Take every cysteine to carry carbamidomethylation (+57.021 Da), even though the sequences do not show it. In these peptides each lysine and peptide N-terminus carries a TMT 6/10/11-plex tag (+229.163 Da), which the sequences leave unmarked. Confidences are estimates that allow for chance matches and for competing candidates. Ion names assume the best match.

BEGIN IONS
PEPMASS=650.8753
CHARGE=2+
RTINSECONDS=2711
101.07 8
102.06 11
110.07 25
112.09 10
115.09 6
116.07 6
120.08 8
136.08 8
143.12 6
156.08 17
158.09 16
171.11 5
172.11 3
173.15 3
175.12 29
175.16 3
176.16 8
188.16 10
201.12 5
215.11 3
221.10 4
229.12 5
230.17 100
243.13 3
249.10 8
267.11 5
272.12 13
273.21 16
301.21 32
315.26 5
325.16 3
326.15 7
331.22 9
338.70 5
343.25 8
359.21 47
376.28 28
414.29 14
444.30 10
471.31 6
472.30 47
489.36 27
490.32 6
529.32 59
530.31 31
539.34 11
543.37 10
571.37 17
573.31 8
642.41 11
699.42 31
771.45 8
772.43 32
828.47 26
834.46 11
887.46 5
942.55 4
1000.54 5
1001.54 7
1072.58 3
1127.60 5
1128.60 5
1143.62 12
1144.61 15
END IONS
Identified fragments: whole tag = 230.17, b3+ = 529.32, y7+ = 772.43, b1+ = 301.21, y5+ = 530.31, y1+ = 175.12, b6+ = 828.47, y1-NH3+ = 158.09, a1+ = 273.21, b2+ = 414.29, b4+ = 642.41, immonium E = 102.06, immonium R-NH3 = 112.09, b5+ = 771.45, immonium Q = 101.07, y9+ = 1000.54, y8+ = 887.46, y2-NH3+ = 215.11
Candidates, best first:
#1 ALDLEGLQGR, very high
Molecular formula: C53[13C]4H98N15[15N]O18
Calculated monoisotopic mass: 1299.7350 Da
Precursor mass error: +0.8 ppm
Cleavages seen: 7 of 9
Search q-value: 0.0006
Order taken from the database: L7-G9

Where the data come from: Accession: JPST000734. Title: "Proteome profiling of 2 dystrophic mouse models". Sample source (organism): Mus musculus. The sample: strain: C57BL/6 background; material: tibialis anterior muscle; health: mixed: healthy and Duchenne muscular dystrophy models; time: 80 weeks of age; multiplexed genotypes: wild type, mdx, mdx52 (3 mice each); fraction: IEF fraction 38. Digestion: trypsin. How were the spectra acquired? On Q Exactive, using HCD.